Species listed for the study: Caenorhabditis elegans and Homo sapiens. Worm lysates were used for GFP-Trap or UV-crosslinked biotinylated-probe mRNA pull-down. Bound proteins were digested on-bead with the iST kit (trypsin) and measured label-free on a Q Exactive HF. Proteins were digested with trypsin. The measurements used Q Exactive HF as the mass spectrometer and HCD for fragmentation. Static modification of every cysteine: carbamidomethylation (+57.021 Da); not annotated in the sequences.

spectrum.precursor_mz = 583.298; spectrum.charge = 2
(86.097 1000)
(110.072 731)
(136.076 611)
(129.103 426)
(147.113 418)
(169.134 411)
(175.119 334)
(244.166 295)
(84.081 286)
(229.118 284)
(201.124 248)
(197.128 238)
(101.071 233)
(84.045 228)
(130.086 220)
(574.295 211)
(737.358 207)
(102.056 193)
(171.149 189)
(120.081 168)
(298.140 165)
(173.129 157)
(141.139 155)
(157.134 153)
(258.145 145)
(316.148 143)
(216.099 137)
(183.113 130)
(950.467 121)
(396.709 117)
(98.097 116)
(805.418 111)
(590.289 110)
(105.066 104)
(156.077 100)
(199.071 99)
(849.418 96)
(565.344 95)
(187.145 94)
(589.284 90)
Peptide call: IN(deam)SLYGQNQK [0.99]
Molecular formula: C50H80N14O18; Bond coverage: 5 of 9; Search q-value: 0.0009; Protein match: Rootletin-like coiled-coil domain-containing protein (lfi-1, A0A5E4LWV7); Location: 1285-1294; Observed mass: 1164.581 Da
Assigned peaks:
(86.097 1000) <L/I immonium>
(110.072 731) <?>
(136.076 611) <Y immonium>
(129.103 426) <y1-18>
(147.113 418) <y1>
(169.134 411) <?>
(175.119 334) <?>
(244.166 295) <?>
(84.081 286) <K-17 immonium>
(229.118 284) <b2>
(201.124 248) <a2>
(197.128 238) <?>
(101.071 233) <Q immonium>
(84.045 228) <Q-17 immonium>
(130.086 220) <y1-17>
(574.295 211) <y5>
(737.358 207) <y6>
(102.056 193) <?>
(171.149 189) <?>
(120.081 168) <?>
(298.140 165) <b3-18>
(173.129 157) <?>
(141.139 155) <?>
(157.134 153) <?>
(258.145 145) <y2-17>
(316.148 143) <b3>
(216.099 137) <?>
(183.113 130) <?>
(950.467 121) <?>
(396.709 117) <?>
(98.097 116) <?>
(805.418 111) <?>
(590.289 110) <?>
(105.066 104) <?>
(156.077 100) <?>
(199.071 99) <?>
(849.418 96) <?>
(565.344 95) <?>
(187.145 94) <?>
(589.284 90) <?>